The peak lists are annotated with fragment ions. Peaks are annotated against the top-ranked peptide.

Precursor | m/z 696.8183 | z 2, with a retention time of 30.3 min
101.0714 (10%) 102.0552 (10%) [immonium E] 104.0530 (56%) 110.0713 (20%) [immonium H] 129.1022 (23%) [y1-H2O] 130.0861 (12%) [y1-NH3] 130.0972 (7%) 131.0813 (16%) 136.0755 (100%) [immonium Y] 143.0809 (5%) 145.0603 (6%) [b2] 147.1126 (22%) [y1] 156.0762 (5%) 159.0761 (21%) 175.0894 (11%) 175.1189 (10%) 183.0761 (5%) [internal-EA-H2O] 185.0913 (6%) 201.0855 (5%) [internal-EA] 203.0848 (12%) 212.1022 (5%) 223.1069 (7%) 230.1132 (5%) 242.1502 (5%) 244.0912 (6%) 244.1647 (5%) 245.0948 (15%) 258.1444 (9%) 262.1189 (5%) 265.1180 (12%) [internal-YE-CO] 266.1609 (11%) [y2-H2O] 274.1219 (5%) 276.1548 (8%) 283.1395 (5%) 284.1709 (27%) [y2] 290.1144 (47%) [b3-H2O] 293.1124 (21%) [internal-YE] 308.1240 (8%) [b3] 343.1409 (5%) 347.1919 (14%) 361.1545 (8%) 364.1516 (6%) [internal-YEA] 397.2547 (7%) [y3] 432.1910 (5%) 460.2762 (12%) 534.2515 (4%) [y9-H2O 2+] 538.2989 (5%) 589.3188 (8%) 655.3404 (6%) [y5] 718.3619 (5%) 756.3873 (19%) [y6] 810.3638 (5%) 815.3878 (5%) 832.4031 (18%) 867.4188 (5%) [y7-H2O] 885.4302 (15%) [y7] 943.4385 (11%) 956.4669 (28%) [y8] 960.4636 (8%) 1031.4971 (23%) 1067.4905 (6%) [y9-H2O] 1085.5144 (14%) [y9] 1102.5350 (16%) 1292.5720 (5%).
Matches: {"GSYEAETEELHK": "99%"}
Mods: none | Chemical formula: C59H89N15O24 | Calculated monoisotopic mass: 1391.6205 Da | Mass error: +1.1 ppm | Backbone bonds with an ion: 9 of 11 | Protein: Histone PARylation factor 1-like (CG1218, Q9VNI3) | Protein positions: 86-97 | Order not fixed by the main ion series: G1-S2

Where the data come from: In terms of species, the sample is from Drosophila melanogaster. Peptides were generated by digestion with trypsin. Spectra were acquired by HCD fragmentation; the instrument was Q Exactive.